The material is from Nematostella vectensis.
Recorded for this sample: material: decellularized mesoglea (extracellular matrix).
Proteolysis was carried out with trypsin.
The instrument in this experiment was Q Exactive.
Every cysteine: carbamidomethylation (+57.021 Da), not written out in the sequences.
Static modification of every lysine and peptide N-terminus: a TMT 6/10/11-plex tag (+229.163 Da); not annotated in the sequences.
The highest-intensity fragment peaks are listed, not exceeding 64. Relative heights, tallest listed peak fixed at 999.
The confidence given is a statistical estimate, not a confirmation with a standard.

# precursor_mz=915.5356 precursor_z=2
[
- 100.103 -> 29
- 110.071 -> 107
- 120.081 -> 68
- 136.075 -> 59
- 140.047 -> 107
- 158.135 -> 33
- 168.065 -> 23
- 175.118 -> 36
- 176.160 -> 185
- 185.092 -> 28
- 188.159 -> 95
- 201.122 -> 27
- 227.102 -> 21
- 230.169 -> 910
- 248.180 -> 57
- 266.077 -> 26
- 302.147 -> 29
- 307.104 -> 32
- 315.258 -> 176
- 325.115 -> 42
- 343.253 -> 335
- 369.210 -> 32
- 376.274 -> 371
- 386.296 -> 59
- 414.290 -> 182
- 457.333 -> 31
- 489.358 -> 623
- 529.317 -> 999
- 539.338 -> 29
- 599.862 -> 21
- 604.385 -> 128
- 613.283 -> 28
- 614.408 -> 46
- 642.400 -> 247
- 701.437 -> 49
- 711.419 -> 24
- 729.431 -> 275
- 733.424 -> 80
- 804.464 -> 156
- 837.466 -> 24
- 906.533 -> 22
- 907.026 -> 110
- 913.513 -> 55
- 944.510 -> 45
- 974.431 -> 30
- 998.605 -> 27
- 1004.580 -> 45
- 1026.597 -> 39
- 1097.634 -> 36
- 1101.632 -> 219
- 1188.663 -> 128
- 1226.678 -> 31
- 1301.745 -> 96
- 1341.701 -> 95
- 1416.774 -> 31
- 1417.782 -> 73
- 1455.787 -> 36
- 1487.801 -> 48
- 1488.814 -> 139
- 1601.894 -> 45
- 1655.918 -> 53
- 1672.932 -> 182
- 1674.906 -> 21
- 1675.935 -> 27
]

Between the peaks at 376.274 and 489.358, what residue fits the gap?
Gap 113.084: leucine or isoleucine (L/I), residue mass 113.084.

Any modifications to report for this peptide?
No, there is none to report.

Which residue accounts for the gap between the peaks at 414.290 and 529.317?
The separation is 115.027, consistent with aspartate (D) at residue mass 115.027.

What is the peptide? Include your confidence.
LADISPSIAEDLK [99%]

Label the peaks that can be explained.
y1 (376.274), y2 (489.358), y3 (604.385), y4 (733.424), y5 (804.464), y7 (1004.580), y8 (1101.632), y9 (1188.663), y10 (1301.745), y11 (1416.774), y12 (1487.801), b1 (343.253), b2 (414.290), b3 (529.317), b4 (642.400), b5 (729.431), b7 (913.513), b8 (1026.597), b9 (1097.634), b10 (1226.678), b11 (1341.701), b5-H2O (711.419), a1 (315.258), a2 (386.296), a4 (614.408), a5 (701.437), a8 (998.605), precursor-H2O²⁺ (906.533), precursor-NH3²⁺ (907.026), int SP (185.092), int IS (201.122), int PSIA (369.210), int PSIAED (613.283), intact tag (230.169)

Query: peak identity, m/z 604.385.
The peak at m/z 604.385 comes from y3, that is, the last 3 residues (DLK), charge 1+.